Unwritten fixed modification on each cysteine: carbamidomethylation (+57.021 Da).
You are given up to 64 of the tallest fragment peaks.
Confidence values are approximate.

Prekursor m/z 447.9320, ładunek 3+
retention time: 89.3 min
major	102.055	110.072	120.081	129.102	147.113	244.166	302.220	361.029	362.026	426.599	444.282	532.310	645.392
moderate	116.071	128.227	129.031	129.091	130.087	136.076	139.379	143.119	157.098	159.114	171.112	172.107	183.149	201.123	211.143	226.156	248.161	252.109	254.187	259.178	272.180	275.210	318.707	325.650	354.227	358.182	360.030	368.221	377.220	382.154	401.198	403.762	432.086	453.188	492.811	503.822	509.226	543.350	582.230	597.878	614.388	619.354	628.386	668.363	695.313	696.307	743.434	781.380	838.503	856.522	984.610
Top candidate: M[Oxidation]PIKIEAVSLPK
Estimated probability: 99%
Mods: oxidation on M1 | Formula: C61H108N14O17S | Error: +0.3 ppm | Explained intensity: 43% | Cleavages seen: 9 of 11 | Observed mass: 1340.774 Da | Peptide ends: one end was not made by the enzyme | Residues whose order the peaks leave open: P2-I3, S9-L10
Annotated peaks:
y1-H2O: 129.102
y2: 244.166
y4: 444.282
y1: 147.113
parent-CH4SO+++: 426.599
imm. E: 102.055
y1-NH3: 130.087
y6: 614.388
y8: 856.522
y7: 743.434
y2-H2O: 226.156
y9: 984.610
y8-H2O: 838.503
y9++: 492.811
y5: 543.350
y11++: 597.878
y5++: 272.180
b3: 358.182

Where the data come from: Species sampled: Saccharomyces cerevisiae. Digestion protease: trypsin. Recorded on Orbitrap Exploris 480.